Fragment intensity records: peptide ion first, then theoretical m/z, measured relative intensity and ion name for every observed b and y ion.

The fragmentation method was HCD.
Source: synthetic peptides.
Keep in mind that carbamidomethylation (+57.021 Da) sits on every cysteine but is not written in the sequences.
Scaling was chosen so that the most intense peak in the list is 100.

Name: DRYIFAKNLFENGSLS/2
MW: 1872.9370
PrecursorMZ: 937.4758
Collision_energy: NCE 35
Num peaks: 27
106.050 3 y1
219.134 20 y2
272.135 31 b2
306.166 2 y3
363.187 3 y4
435.199 27 b3
477.230 8 y5
504.767 21 b8^2
548.283 85 b4
561.309 14 b9^2
606.273 6 y6
634.843 5 b10^2
695.351 73 b5
699.364 14 b11^2
753.341 6 y7
756.386 14 b12^2
766.388 100 b6
784.896 10 b13^2
828.412 10 b14^2
879.962 3 y15^2
884.954 5 b15^2
894.483 52 b7
1008.526 25 b8
1108.563 5 y10
1121.610 19 b9
1268.679 14 b10
1397.721 8 b11

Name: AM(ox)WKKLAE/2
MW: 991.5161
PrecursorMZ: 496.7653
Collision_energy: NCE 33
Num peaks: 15
148.060 45 y1
219.080 37 b2
219.098 36 y2
331.178 2 b5^2
332.182 3 y3
387.729 31 y6^2
405.159 7 b3
423.239 21 b7^2
460.277 37 y4
461.247 44 y7^2
533.254 2 b4
588.372 39 y5
661.349 11 b5
774.451 100 y6
845.470 7 b7

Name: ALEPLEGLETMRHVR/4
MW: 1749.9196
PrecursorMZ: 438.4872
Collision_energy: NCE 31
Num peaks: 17
175.119 15 y1
185.128 27 b2
274.187 1 y2
314.171 6 b3
347.859 1 y8^3
400.221 19 y6^2
411.224 12 b4
464.743 39 y7^2
479.926 7 y12^3
521.285 13 y8^2
524.308 5 b5
549.795 100 y9^2
614.317 69 y10^2
653.350 4 b6
670.859 23 y11^2
710.372 2 b7
719.385 7 y12^2

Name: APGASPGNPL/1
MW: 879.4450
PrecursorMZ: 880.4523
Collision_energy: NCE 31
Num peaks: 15
169.097 3 b2
226.119 12 b3
229.155 43 y2
297.156 5 b4
343.198 10 y3
384.188 26 b5
400.219 3 y4
481.241 1 b6
497.272 100 y5
538.262 7 b7
584.304 20 y6
652.305 51 b8
712.362 2 y8
749.358 3 b9
809.415 12 y9

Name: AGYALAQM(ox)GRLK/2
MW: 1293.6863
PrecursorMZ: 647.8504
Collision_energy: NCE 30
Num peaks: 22
129.066 5 b2
147.113 15 y1
260.197 15 y2
292.129 100 b3
363.166 76 b4
374.710 6 y6^2
410.229 10 y7^2
466.771 29 y8^2
473.319 24 y4
476.250 24 b5
502.289 31 y9^2
518.256 13 b10^2
547.287 18 b6
574.798 11 b11^2
583.821 21 y10^2
612.332 21 y11^2
620.355 24 y5
748.413 32 y6
819.451 92 y7
932.535 47 y8
1003.572 19 y9
1035.504 11 b10

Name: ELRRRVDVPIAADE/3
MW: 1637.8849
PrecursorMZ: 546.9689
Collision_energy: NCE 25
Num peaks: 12
148.060 83 y1
263.087 67 y2
334.124 8 y3
405.162 8 y4
463.270 23 b7^2
512.804 14 b8^2
615.298 9 y6
617.873 30 b10^2
653.391 70 b11^2
688.910 100 b12^2
714.367 8 y7
746.423 80 b13^2

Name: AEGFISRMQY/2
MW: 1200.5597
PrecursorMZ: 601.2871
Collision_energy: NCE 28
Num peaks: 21
182.081 11 y1
201.087 49 b2
258.108 30 b3
310.140 4 y2
399.202 4 y6^2
405.177 16 b4
441.180 2 y3
472.737 1 y7^2
501.247 2 y8^2
510.750 4 b9^2
518.261 3 b5
565.769 1 y9^2
597.281 10 y4
684.313 77 y5
761.394 7 b7
797.397 76 y6
892.435 11 b8
944.466 17 y7
1001.487 100 y8
1020.493 12 b9
1130.530 2 y9

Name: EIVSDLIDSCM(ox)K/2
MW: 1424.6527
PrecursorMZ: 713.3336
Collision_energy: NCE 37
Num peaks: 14
147.113 43 y1
243.134 100 b2
294.148 25 y2
342.202 17 b3
429.234 9 b4
454.179 26 y3
541.211 46 y4
544.261 12 b5
656.238 50 y5
769.322 23 y6
882.406 12 y7
997.433 9 y8
1084.465 16 y9
1183.533 5 y10

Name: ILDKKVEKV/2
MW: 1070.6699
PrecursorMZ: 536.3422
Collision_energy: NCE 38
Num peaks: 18
118.086 8 y1
227.175 39 b2
246.181 55 y2
342.202 12 b3
365.745 18 y6^2
375.224 19 y3
423.258 23 y7^2
470.297 5 b4
474.292 23 y4
477.803 18 b8^2
479.800 51 y8^2
598.392 7 b5
602.387 44 y5
697.461 19 b6
730.482 51 y6
826.503 20 b7
845.509 100 y7
958.593 40 y8

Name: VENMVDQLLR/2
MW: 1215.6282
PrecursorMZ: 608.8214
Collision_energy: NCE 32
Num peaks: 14
175.119 22 y1
229.118 65 b2
288.203 15 y2
343.161 59 b3
401.287 10 y3
437.744 2 y7^2
474.202 11 b4
529.346 37 y4
573.270 2 b5
644.373 91 y5
743.441 88 y6
874.482 38 y7
988.524 100 y8
1117.567 15 y9

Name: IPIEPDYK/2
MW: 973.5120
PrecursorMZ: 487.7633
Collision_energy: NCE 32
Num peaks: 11
147.113 17 y1
211.144 35 b2
310.176 92 y2
425.203 4 y3
431.221 100 y7^2
453.271 10 b4
522.256 62 y4
651.298 35 y5
665.350 8 b6
764.383 40 y6
861.435 42 y7

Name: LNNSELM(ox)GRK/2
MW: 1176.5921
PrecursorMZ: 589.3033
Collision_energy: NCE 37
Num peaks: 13
147.113 16 y1
228.134 100 b2
342.177 20 b3
360.235 45 y3
418.718 12 y7^2
475.740 22 y8^2
507.271 33 y4
532.761 33 y9^2
620.355 54 y5
749.397 37 y6
836.429 47 y7
950.472 58 y8
1064.515 20 y9

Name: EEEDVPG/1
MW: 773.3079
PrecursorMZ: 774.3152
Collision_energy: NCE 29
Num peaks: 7
173.092 20 y2
259.092 13 b2
272.160 4 y3
388.135 10 b3
503.162 56 b4
602.230 100 b5
699.283 2 b6

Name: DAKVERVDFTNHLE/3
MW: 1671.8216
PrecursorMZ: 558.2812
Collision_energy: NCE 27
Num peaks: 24
148.060 21 y1
187.071 7 b2
261.145 39 y2
315.166 5 b3
350.193 5 b6^2
398.203 6 y3
399.727 7 b7^2
414.235 8 b4
457.241 26 b8^2
512.246 2 y4
530.775 3 b9^2
543.277 10 b5
565.783 6 y9^2
581.299 5 b10^2
613.294 6 y5
630.304 32 y10^2
638.320 52 b11^2
679.839 100 y11^2
706.849 93 b12^2
743.886 38 y12^2
760.362 13 y6
763.392 6 b13^2
875.389 3 y7
1275.633 9 b11